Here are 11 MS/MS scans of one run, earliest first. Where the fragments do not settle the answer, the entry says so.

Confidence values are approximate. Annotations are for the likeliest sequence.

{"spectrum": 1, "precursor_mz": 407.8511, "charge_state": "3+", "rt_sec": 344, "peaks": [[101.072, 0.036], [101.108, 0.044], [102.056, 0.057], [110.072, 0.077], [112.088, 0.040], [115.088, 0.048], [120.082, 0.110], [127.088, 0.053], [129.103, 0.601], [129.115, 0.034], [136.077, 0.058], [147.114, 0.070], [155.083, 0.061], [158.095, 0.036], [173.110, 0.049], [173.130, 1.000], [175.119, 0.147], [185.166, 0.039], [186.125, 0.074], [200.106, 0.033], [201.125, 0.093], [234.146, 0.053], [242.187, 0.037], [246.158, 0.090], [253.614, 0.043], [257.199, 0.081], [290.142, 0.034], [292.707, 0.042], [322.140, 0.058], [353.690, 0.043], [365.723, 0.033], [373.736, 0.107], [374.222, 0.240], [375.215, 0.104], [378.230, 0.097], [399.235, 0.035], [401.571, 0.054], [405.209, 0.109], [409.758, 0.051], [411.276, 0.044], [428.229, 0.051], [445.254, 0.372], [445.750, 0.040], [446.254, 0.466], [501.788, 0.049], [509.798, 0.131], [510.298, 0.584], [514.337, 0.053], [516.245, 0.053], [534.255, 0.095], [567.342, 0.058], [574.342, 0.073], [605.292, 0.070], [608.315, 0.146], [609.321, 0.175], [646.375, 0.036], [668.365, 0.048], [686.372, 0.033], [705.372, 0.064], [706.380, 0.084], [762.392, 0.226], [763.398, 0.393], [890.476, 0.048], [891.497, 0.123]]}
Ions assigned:
147.114: y1
234.146: y2
405.209: y4
534.255: y5
605.292: y6
129.103: y1-H2O
516.245: y5-H2O
101.072: immonium Q
101.108: immonium K
102.056: immonium E
110.072: immonium H
120.082: immonium F
Call: GM[Oxidation]HFQAEGNSK - good, 90%
Molecular formula: C50H76N16O18S; Precursor error: +5.8 ppm; Bond coverage: 5 of 10; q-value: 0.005
Apparently also in the isolation window: SLKKGPYAQAR (3+, m/z 406.91): y1 175.119, b2 201.125, y2 246.158, y4 445.254, b5 514.337, y5 608.315, y6 705.372, y7 762.392

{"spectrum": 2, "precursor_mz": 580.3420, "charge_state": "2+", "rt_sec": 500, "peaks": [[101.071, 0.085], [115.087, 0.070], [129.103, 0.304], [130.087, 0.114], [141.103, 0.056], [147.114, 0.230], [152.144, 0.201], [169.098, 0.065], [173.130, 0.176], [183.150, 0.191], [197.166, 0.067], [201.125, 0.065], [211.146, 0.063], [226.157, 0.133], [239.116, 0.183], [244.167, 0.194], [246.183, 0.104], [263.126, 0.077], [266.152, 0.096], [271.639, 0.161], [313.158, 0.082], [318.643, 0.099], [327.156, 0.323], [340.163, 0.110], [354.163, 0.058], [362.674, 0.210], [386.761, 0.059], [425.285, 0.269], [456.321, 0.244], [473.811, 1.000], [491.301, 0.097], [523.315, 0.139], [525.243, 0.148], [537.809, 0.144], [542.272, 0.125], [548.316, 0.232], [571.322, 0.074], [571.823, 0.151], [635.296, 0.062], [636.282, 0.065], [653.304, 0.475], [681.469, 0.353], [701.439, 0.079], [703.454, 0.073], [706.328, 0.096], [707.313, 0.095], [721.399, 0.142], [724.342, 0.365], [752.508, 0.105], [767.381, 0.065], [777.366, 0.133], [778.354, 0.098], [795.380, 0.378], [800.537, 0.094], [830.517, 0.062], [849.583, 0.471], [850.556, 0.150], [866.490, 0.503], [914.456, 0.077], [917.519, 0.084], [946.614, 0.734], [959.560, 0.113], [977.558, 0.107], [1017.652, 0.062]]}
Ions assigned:
147.114: y1
246.183: y2
830.517: y8
959.560: y9
201.125: b2
129.103: y1-H2O
130.087: y1-NH3
173.130: a2
571.823: prec-NH3^2
101.071: immonium Q
Call: TVEALKQSGVK - good, 90%
Molecular formula: C50H90N14O17; Precursor error: +7.4 ppm; Bond coverage: 4 of 10; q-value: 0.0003
Apparently also in the isolation window: THTANQAAPPAPKPIVK (3+, m/z 581.00): b2 239.116, b3 340.163, y4 456.321, b5 525.243, b6 653.304, y6 681.469, b7 724.342, y7 752.508, b8 795.380, y9 946.614, y10 1017.652

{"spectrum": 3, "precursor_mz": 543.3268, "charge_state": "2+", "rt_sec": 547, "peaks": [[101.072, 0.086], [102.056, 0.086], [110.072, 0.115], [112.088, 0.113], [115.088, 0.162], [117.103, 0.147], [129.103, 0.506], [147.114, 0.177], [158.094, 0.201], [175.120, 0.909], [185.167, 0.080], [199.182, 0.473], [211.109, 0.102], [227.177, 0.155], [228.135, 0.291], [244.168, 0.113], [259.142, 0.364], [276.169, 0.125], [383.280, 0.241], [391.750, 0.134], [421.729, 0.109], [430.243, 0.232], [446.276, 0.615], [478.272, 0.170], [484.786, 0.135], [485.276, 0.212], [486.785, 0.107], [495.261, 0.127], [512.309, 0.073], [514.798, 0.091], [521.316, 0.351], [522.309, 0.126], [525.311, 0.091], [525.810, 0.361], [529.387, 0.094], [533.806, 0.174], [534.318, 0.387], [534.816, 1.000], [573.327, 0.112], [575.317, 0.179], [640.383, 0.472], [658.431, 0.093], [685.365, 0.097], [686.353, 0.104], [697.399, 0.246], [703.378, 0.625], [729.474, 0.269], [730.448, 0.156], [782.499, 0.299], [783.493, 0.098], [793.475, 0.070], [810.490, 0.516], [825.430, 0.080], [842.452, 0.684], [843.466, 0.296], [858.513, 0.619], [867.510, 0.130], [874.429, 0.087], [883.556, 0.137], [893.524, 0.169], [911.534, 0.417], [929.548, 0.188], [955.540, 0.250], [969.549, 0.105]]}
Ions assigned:
175.120: y1
276.169: y2
446.276: y4
575.317: y5
703.378: y6
430.243: y7^2
486.785: y8^2
227.177: b2
383.280: b3
640.383: b5
697.399: b6
810.490: b7
911.534: b8
158.094: y1-NH3
259.142: y2-NH3
685.365: y6-H2O
686.353: y6-NH3
842.452: y7-NH3
421.729: y7-NH3^2
955.540: y8-NH3
478.272: y8-NH3^2
893.524: b8-H2O
199.182: a2
534.318: prec-H2O^2
534.816: prec-NH3^2
101.072: immonium Q
102.056: immonium E
112.088: immonium R-NH3
Call: LLRQEGITR - firm, 99%
Molecular formula: C46H84N16O14; Precursor error: +3.5 ppm; Bond coverage: 8 of 8; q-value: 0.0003

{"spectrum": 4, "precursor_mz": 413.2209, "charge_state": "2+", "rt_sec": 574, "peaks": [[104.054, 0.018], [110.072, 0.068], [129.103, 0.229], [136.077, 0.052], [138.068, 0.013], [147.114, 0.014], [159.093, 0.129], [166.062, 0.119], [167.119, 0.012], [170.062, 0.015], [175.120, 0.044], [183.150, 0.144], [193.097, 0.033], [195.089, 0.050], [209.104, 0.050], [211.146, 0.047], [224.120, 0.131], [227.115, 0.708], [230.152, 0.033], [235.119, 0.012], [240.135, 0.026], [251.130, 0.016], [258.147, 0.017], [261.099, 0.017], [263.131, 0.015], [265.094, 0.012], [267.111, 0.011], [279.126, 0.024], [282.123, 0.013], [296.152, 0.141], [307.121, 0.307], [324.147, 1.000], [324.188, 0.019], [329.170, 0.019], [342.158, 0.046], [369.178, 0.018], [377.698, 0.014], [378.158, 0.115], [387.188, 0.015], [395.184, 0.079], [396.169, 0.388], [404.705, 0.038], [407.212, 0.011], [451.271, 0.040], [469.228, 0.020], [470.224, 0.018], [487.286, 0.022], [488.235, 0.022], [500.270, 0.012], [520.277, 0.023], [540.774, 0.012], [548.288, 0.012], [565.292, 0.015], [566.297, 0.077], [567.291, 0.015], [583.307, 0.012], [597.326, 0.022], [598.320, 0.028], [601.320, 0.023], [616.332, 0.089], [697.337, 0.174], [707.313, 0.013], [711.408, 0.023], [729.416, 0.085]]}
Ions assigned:
147.114: y1
697.337: y6
129.103: y1-H2O
404.705: prec-NH3^2
104.054: immonium M
136.077: immonium Y
Call: KAYNMAK - fair, 75%

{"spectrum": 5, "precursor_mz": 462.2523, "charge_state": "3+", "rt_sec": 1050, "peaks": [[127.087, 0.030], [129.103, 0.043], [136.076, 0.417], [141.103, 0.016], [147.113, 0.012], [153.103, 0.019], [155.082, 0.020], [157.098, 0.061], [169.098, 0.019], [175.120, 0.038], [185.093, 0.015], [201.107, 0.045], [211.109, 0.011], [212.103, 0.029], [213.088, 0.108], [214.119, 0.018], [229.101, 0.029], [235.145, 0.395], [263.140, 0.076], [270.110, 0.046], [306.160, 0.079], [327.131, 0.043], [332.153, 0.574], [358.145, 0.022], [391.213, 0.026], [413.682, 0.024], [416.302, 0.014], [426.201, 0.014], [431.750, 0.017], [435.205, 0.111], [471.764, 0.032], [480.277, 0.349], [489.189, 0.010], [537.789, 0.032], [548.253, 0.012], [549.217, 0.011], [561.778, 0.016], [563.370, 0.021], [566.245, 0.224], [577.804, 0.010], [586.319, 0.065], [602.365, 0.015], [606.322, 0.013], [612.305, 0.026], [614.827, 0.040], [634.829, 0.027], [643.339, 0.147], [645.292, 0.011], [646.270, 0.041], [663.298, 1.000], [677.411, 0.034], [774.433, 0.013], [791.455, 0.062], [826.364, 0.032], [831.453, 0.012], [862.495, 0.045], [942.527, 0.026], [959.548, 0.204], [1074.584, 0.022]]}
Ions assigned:
147.113: y1
416.302: y3
563.370: y4
677.411: y5
791.455: y6
862.495: y7
431.750: y7^2
959.548: y8
480.277: y8^2
1074.584: y9
537.789: y9^2
586.319: y10^2
391.213: y10^3
614.827: y11^2
643.339: y12^2
157.098: b2
214.119: b3
426.201: b5
774.433: y6-NH3
942.527: y8-NH3
471.764: y8-NH3^2
577.804: y10-NH3^2
634.829: y12-NH3^2
129.103: a2
212.103: internal GGP
270.110: internal GPD
327.131: internal GGPD
Call: VGGPDPANNFRLK - firm, 99%
Molecular formula: C61H97N19O18; Precursor error: +6.6 ppm; Bond coverage: 11 of 12; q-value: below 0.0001
Apparently also in the isolation window: VYPMEMR (2+, m/z 463.22): y1 175.120, b2 263.140, y2 306.160, y3 435.205, y4 566.245, y5 663.298, y6 826.364

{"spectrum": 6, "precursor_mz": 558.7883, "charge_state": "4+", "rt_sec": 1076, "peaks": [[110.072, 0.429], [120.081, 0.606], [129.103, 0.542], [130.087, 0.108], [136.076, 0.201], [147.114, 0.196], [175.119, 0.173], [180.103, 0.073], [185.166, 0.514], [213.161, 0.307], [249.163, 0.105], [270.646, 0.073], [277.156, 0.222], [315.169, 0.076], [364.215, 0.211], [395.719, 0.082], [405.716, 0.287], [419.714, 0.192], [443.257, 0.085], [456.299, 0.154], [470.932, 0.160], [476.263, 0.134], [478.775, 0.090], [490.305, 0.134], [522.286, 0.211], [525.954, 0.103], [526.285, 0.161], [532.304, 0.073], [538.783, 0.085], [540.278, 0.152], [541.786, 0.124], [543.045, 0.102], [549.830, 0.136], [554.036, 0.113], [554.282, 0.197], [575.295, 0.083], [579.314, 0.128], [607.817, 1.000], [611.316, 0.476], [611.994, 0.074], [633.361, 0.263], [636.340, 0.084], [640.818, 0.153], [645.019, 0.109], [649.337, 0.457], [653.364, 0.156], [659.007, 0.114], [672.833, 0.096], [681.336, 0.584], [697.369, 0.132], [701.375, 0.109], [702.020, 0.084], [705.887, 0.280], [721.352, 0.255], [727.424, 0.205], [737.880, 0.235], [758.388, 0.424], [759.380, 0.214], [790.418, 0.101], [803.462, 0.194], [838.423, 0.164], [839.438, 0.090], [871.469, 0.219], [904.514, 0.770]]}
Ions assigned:
175.119: y1
456.299: y4
727.424: y6
364.215: y6^2
443.257: y8^2
478.775: y9^2
522.286: y10^2
579.314: y11^2
607.817: y12^2
681.336: y13^2
737.880: y14^2
702.020: y20^3
315.169: b3
540.278: b5
270.646: b5^2
611.316: b6
758.388: b7
871.469: b8
277.156: y5-H2O^2
649.337: y13-CH4SO^2
672.833: y13-NH3^2
838.423: y16-NH3^2
554.282: prec-H2O^4
120.081: immonium F
Call: KGEPQAFLM[Oxidation]GNSATGRDLAPR - firm, 99%
Molecular formula: C94H154N30O31S; Precursor error: +5.5 ppm; Bond coverage: 14 of 20; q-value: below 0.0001

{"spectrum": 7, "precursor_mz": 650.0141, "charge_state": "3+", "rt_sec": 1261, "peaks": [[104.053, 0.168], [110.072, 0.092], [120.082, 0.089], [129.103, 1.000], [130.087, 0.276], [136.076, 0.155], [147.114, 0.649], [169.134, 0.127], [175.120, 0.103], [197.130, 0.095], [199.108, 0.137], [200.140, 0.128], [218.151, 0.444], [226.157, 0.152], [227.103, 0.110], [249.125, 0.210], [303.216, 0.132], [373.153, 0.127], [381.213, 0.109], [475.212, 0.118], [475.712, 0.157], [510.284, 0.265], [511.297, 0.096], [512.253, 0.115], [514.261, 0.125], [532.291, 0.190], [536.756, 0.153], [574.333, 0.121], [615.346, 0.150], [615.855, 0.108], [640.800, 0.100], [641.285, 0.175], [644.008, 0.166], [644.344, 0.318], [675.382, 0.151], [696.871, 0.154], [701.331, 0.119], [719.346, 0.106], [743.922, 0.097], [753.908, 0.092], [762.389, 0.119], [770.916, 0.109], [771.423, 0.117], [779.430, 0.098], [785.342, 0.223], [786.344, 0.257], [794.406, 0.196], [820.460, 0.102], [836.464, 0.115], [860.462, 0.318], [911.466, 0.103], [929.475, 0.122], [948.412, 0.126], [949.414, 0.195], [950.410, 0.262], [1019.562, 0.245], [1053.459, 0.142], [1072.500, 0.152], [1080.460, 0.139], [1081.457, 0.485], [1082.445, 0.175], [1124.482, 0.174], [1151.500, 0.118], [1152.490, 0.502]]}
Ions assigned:
147.114: y1
218.151: y2
381.213: y3
794.406: y7
1019.562: y9
510.284: y9^2
615.346: y11^2
743.922: y13^2
779.430: y14^2
836.464: y15^2
719.346: b6
929.475: b8
129.103: y1-H2O
130.087: y1-NH3
200.140: y2-H2O
770.916: y14-NH3^2
373.153: b3-H2O
701.331: b6-H2O
911.466: b8-H2O
249.125: a2
644.008: prec-H2O^3
644.344: prec-NH3^3
120.082: immonium F
136.076: immonium Y
771.423: y14-NH3^2 M+1
Call: EFNAKEPLPKAVQDYAK - firm, 99%
Molecular formula: C89H138N22O27; Precursor error: +5.3 ppm; Bond coverage: 9 of 16; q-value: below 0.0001

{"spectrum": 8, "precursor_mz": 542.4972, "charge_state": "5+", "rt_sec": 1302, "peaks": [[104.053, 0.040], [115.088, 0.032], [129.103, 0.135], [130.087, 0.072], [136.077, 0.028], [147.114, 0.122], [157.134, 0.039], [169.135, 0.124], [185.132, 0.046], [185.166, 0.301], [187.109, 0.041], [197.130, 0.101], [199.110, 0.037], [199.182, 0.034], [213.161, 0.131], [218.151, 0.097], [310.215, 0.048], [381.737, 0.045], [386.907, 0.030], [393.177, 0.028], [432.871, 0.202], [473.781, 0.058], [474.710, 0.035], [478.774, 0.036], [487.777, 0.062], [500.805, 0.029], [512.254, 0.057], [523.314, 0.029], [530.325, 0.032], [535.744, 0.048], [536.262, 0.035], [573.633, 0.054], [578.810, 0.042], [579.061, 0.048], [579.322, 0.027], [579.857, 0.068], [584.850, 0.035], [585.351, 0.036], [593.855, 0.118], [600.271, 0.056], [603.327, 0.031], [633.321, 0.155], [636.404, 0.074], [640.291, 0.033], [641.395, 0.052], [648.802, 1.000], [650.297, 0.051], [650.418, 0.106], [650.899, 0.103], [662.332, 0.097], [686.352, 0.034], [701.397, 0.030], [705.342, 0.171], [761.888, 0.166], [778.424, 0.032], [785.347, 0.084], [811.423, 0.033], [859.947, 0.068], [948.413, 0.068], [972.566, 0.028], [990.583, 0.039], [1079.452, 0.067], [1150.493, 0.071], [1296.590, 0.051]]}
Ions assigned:
147.114: y1
218.151: y2
512.254: y4
600.271: y10^2
1296.590: y11
648.802: y11^2
432.871: y11^3
705.342: y12^2
761.888: y13^2
811.423: y14^2
859.947: y15^2
573.633: y15^3
213.161: b2
990.583: b10
593.855: b12^2
129.103: y1-H2O
130.087: y1-NH3
640.291: y11-NH3^2
972.566: b10-H2O
584.850: b12-H2O^2
641.395: b13-H2O^2
185.166: a2
169.135: internal PV-CO
187.109: internal VS
197.130: internal PV
199.110: internal TP
310.215: internal PVL
104.053: immonium M
136.077: immonium Y
585.351: b12-H2O^2 M+1
Call: LVSPHGGKLTPVLLPESERADYMAK - good, 90%
Molecular formula: C121H198N32O36S; Precursor error: +4.8 ppm; Bond coverage: 10 of 24; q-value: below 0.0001

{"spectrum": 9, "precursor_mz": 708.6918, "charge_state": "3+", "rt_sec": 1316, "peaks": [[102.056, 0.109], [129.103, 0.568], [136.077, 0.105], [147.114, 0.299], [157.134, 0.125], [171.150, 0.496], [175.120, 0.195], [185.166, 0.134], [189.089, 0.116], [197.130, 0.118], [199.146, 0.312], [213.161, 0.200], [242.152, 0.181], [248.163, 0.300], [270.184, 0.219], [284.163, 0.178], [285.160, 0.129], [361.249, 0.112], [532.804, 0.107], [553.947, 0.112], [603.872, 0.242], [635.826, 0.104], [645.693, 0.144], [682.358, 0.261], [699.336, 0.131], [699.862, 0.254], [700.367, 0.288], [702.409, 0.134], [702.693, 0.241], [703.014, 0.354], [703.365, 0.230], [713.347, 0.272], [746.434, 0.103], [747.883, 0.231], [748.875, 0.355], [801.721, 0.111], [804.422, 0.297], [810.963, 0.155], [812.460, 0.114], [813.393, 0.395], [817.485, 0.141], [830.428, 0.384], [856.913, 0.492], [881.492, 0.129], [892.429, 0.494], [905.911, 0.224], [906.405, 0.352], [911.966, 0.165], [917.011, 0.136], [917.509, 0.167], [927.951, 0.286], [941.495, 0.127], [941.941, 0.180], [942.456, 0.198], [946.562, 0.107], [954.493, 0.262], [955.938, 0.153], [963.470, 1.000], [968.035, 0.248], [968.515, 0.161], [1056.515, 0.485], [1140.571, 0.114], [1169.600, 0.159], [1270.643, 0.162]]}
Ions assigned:
175.120: y1
748.875: y14^2
813.393: y15^2
856.913: y16^2
892.429: y17^2
927.951: y18^2
963.470: y19^2
199.146: b2
270.184: b3
171.150: a2
702.693: prec-H2O^3
703.014: prec-NH3^3
242.152: internal VAA
285.160: internal AGGV
102.056: immonium E
136.077: immonium Y
Call: VVAAASEAGGVVTNGMSEYRR - good, 90%
Molecular formula: C88H146N28O31S; Precursor error: +5.0 ppm; Bond coverage: 7 of 20; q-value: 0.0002

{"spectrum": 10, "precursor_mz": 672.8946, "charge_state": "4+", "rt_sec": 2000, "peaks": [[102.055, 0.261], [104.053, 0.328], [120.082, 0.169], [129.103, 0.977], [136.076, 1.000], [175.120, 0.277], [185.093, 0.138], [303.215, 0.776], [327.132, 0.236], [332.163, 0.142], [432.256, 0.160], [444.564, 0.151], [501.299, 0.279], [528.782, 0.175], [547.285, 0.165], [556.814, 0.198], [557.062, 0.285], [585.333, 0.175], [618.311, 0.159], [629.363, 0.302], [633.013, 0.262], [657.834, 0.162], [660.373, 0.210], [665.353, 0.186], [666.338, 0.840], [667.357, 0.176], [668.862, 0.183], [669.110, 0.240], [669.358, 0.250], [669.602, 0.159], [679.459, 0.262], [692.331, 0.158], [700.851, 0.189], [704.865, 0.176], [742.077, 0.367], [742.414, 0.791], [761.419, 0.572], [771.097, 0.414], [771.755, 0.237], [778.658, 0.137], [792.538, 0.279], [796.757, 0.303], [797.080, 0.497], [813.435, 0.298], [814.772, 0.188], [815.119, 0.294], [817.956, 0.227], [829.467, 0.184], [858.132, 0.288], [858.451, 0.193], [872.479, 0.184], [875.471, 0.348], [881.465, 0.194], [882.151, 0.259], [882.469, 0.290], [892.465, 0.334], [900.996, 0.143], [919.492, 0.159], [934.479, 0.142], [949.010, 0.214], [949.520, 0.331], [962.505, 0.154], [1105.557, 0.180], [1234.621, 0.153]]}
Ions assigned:
629.363: y6
829.467: y8
949.010: y19^2
633.013: y19^3
679.459: b7
792.538: b8
129.103: y1-H2O
102.055: immonium E
104.053: immonium M
Call: IGKLPIGIPGGVVVKMEGNTVTVQGPK - tentative, 60%

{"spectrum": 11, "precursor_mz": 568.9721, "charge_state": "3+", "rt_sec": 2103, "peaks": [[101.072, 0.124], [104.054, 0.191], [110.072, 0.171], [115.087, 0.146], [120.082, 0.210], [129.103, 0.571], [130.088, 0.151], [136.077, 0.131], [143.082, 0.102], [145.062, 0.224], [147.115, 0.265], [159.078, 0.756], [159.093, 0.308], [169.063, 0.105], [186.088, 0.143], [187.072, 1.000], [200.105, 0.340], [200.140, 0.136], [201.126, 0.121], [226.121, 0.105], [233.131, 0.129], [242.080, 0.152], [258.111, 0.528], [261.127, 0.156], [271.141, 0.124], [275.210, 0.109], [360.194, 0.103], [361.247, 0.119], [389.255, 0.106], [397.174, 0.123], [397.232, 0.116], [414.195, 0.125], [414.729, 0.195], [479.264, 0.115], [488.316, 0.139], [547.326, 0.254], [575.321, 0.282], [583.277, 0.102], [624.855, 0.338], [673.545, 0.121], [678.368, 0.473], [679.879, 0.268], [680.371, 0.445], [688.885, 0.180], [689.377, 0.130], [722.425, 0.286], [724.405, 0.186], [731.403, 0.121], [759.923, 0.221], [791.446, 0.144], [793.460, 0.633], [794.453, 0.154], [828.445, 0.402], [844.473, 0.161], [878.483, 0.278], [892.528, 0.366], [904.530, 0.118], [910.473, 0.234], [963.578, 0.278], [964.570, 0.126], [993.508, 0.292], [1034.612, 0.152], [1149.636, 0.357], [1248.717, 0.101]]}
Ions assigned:
147.115: y1
275.210: y2
389.255: y3
488.316: y4
722.425: y6
793.460: y7
397.232: y7^2
892.528: y8
963.578: y9
1034.612: y10
1149.636: y11
575.321: y11^2
1248.717: y12
624.855: y12^2
688.885: y13^2
724.405: y14^2
759.923: y15^2
187.072: b2
258.111: b3
129.103: y1-H2O
130.088: y1-NH3
679.879: y13-H2O^2
680.371: y13-NH3^2
169.063: b2-H2O
159.078: a2
115.087: internal AA-CO
143.082: internal AA
200.105: internal AQ
271.141: internal AAQ
101.072: immonium Q
120.082: immonium F
Call: DAAAQVDAAVASFVNKK - firm, 99%
Molecular formula: C74H121N21O25; Precursor error: +6.0 ppm; Bond coverage: 14 of 16; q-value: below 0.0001
Apparently also in the isolation window: GSDSIMWTLK (2+, m/z 569.29): b2 145.062, y3 361.247, y4 547.326, y5 678.368, y7 878.483

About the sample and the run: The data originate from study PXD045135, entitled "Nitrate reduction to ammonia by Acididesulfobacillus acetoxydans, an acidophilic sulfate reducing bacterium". The sample is from Acididesulfobacillus acetoxydans. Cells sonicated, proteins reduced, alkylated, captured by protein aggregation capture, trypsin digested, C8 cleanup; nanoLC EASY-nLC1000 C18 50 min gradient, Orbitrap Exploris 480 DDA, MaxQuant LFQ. Recorded for this sample: strain: DSM 29876; material: cells; medium: anoxic basal medium with glycerol and yeast extract; time: mid-exponential phase; treatment: sulfate as electron acceptor (20 mM sulfate). For digestion, trypsin was used. The spectra come from Orbitrap Exploris 480, and fragmentation was by HCD.